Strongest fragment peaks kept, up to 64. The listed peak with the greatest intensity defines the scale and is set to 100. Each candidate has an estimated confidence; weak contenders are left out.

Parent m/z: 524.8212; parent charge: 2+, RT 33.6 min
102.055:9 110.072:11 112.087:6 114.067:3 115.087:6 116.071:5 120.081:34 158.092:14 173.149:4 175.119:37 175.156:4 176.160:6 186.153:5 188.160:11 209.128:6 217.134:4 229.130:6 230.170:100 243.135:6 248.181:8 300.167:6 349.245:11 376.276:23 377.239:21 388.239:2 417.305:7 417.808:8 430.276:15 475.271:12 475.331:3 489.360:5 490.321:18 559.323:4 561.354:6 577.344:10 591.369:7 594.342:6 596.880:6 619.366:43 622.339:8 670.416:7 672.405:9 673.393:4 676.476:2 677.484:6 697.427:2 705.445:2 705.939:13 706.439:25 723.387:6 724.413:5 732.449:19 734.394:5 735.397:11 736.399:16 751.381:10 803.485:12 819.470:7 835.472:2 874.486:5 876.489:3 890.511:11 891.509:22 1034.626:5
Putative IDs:
* [+229.1629]-FIEIAAR - 99%
Monoisotopic mass: 1047.6280 Da | Precursor error: -0.1 ppm | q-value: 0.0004 | Protein: Heterogeneous nuclear ribonucleoprotein U (HNRNPU, Q00839) | Protein positions: 566-572 | Organism: Homo sapiens | Observed mass: 1047.628 Da | Order not fixed by the main ion series: none
Fragment annotation:
230.17 cleaved tag
619.37 b3
175.12 y1
120.08 immonium F
377.24 b1
732.45 b4
490.32 b2
430.28 y4
158.09 y1-NH3
803.49 b5
349.25 a1
672.41 y6
102.06 immonium E
591.37 a3
300.17 y3-NH3
112.09 immonium R-NH3
229.13 y2-NH3
559.32 y5

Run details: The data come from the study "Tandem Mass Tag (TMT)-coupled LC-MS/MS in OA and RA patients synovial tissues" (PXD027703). The sample derives from Homo sapiens. Synovial tissue lysed in SDT buffer (SDS, Tris, DTT), trypsin digestion, TMT labelling, high pH reversed-phase fractionation into fractions, LC-MS/MS on Q Exactive. The sample: run type: fraction series; material: synovial tissue; mixed groups: rheumatoid arthritis pools and osteoarthritis pools; extract: high pH reversed-phase peptide fraction. Peptides were produced with trypsin as the protease. Instrument: Q Exactive (fragmentation by HCD).